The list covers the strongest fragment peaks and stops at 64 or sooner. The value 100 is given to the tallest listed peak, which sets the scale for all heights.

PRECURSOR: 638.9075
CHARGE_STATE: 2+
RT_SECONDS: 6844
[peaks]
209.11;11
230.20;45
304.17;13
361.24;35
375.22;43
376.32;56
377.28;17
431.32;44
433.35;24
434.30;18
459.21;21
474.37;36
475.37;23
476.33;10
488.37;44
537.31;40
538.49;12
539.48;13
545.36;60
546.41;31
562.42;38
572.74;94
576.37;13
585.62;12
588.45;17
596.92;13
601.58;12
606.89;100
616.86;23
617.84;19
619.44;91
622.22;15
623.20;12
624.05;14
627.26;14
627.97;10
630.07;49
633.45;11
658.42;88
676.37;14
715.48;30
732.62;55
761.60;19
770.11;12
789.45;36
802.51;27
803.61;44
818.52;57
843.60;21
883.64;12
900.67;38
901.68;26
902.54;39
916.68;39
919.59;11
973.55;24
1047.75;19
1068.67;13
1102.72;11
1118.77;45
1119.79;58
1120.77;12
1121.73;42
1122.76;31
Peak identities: y1 376.32; y2 475.37; y3 562.42; y4 619.44; y5 732.62; y6 803.61; y7 916.68; b1 361.24; b2 474.37; b3 545.36; b4 658.42; b5 715.48; b6 802.51; b7-H2O 883.64; precursor-H2O^2 630.07; y1 isotope 377.28
Hits:
1) (tmt)-MLALGSVK(tmt) - 99%
Mods: a TMT 6/10/11-plex tag on the N-terminus and a TMT 6/10/11-plex tag on K8
Calculated mass: 1275.7990 Da
Explained intensity: 35%
Bond coverage: 7 of 7
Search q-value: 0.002
Measured neutral mass: 1275.800 Da
Residues the ladder does not order: none

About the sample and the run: Organism(s): Homo sapiens. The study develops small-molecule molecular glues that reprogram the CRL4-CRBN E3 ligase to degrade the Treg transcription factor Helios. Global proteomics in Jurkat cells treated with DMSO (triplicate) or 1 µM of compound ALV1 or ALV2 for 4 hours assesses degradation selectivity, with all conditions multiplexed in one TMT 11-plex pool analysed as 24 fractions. Recorded for this sample: run type: fraction series; strain: Jurkat; material: cells; health: T-cell acute lymphoblastic leukemia cell line; time: 4 hours; tmt channels: vehicle (DMSO) x3, ALV1 1 µM, ALV2 1 µM; fraction: 16. Protease: trypsin. Measured on Orbitrap Fusion Lumos (CID). Expect fragment mass errors of up to 0.5 m/z.